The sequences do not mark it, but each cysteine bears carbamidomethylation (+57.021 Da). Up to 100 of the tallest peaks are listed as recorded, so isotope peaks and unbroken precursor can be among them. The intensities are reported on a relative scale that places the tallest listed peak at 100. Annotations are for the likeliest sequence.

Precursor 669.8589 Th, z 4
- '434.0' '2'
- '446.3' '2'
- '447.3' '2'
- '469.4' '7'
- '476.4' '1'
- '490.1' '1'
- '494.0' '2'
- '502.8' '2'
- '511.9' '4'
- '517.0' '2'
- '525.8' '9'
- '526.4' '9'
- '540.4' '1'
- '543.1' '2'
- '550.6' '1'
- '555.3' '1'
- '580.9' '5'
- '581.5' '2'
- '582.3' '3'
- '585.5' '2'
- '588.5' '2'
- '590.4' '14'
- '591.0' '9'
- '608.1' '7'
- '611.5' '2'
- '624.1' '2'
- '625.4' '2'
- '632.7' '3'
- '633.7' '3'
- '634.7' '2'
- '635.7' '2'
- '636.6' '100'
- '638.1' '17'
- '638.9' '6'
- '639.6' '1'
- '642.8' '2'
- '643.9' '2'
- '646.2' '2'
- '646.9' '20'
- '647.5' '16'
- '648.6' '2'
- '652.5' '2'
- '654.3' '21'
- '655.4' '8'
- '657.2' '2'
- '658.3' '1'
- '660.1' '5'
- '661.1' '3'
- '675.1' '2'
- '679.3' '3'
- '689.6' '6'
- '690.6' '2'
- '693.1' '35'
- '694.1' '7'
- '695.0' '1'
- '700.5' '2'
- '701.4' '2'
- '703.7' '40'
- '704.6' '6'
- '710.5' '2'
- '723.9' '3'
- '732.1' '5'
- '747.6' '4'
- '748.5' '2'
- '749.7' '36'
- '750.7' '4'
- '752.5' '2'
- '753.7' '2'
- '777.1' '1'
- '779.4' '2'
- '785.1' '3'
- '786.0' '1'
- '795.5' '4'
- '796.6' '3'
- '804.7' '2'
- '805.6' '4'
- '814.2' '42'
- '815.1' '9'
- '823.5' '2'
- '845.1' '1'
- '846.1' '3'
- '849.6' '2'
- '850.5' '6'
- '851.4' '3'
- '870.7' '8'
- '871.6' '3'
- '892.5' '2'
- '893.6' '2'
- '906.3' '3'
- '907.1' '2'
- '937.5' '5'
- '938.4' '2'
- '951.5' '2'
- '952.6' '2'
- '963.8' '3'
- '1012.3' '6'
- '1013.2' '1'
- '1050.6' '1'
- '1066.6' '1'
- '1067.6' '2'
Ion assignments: 582.3 -> y6; 823.5 -> y8; 693.1 -> y13++; 749.7 -> y14++; 814.2 -> y15++; 654.3 -> b7; 937.5 -> b10; 525.8 -> b11++; 590.4 -> b12++; 646.9 -> b13++; 703.7 -> b14++; 638.1 -> b13-H2O++; 655.4 -> b7 M+1; 938.4 -> b10 M+1
Possible identities:
  AAAHFGVPDALELLGDLYLQGHAGLK (near certain)
Modified residues: none; Intensity explained: 41%; Bond coverage: 8 of 25; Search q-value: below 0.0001; Residues the ladder does not order: A1-V7, P8-A10, G15-Y18, L19-Q20, G21-K26

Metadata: The sample derives from Eubacterium limosum. Recorded for this sample: strain: ATCC 8486; material: cells; medium: defined medium with 50 mM proline betaine; treatment: growth substrate proline betaine. Digestion of the proteins employed trypsin. The instrument was Orbitrap Fusion. Fragment m/z values are accurate only to about 0.5.